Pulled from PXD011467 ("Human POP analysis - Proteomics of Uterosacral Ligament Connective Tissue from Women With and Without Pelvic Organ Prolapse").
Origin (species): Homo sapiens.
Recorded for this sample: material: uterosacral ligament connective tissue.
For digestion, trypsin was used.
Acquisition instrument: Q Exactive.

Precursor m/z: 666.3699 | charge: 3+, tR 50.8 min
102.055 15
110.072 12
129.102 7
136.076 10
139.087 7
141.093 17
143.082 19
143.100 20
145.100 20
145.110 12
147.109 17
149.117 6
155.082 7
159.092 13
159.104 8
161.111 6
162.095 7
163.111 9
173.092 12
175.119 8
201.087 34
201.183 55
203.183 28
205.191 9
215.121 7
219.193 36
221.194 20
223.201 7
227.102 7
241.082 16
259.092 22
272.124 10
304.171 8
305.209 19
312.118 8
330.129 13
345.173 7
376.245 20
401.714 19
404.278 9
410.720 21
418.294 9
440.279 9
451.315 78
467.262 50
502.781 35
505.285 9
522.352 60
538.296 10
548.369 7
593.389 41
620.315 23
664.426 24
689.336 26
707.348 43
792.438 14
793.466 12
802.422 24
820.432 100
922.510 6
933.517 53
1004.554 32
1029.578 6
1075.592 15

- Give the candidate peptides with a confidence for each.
  * [iTRAQ8plex]-AEDSLLAAEEAAAK[iTRAQ8plex], 99%

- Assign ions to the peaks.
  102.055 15 immonium E
110.072 12 n/a
129.102 7 n/a
136.076 10 n/a
139.087 7 n/a
141.093 17 n/a
143.082 19 internal AA
143.100 20 n/a
145.100 20 n/a
145.110 12 n/a
147.109 17 n/a
149.117 6 n/a
155.082 7 n/a
159.092 13 n/a
159.104 8 n/a
161.111 6 n/a
162.095 7 n/a
163.111 9 n/a
173.092 12 internal AE-CO
175.119 8 n/a
201.087 34 internal AE
201.183 55 n/a
203.183 28 n/a
205.191 9 n/a
215.121 7 n/a
219.193 36 n/a
221.194 20 n/a
223.201 7 n/a
227.102 7 n/a
241.082 16 internal EE-H2O
259.092 22 internal EE
272.124 10 internal AAE
304.171 8 n/a
305.209 19 cleaved tag
312.118 8 internal AEE-H2O
330.129 13 internal AEE
345.173 7 n/a
376.245 20 b1
401.714 19 n/a
404.278 9 n/a
410.720 21 n/a
418.294 9 n/a
440.279 9 n/a
451.315 78 y1
467.262 50 n/a
502.781 35 n/a
505.285 9 b2
522.352 60 y2
538.296 10 n/a
548.369 7 n/a
593.389 41 y3
620.315 23 b3
664.426 24 y4
689.336 26 b4-H2O
707.348 43 b4
792.438 14 a5
793.466 12 y5
802.422 24 b5-H2O
820.432 100 b5
922.510 6 y6
933.517 53 b6
1004.554 32 b7
1029.578 6 n/a
1075.592 15 b8